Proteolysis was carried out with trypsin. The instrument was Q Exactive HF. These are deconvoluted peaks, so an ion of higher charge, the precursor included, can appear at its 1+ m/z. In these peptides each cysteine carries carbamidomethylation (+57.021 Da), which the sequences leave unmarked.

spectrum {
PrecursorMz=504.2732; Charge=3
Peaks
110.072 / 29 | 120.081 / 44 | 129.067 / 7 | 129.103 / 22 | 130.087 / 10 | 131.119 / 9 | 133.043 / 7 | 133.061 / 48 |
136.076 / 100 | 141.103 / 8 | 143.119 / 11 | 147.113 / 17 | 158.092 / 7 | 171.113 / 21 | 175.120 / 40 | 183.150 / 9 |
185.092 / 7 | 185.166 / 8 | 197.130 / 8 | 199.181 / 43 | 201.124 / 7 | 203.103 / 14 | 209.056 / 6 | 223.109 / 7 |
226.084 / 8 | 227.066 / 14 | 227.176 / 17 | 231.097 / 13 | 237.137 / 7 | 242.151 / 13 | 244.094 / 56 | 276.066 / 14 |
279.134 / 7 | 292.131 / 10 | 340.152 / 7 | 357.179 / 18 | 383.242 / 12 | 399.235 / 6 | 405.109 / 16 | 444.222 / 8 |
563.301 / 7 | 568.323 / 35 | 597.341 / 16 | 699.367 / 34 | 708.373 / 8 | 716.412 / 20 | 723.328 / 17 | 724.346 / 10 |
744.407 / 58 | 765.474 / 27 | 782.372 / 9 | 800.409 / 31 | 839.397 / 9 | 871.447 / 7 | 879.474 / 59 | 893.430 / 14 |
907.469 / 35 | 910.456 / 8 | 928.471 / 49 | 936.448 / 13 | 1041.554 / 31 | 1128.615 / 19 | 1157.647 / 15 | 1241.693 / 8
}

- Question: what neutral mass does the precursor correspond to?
  M = (m/z − 1.00728) × 3 = 1509.798 Da.

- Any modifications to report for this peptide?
  Modifications to report: none.

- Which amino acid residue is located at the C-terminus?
  K, lysine.

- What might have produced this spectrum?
  DQLILGATMGQHVK
Probability: 99%

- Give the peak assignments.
  m/z 110.072: Imm-H
m/z 129.103: y(1)-H2O
m/z 130.087: y(1)-NH3
m/z 147.113: y(1)
m/z 226.084: b(2)-H2O
m/z 227.066: b(2)-NH3
m/z 242.151: internal-LGA
m/z 244.094: b(2)
m/z 340.152: b(3)-NH3
m/z 357.179: b(3)
m/z 383.242: y(3)
m/z 568.323: y(5)
m/z 699.367: y(6)
m/z 800.409: y(7)
m/z 871.447: y(8)
m/z 910.456: y(9)-H2O
m/z 928.471: y(9)
m/z 1041.554: y(10)

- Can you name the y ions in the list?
  y1, y3, y5, y6, y7, y8, y9 and y10.

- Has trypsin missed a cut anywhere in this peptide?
  No missed cleavages.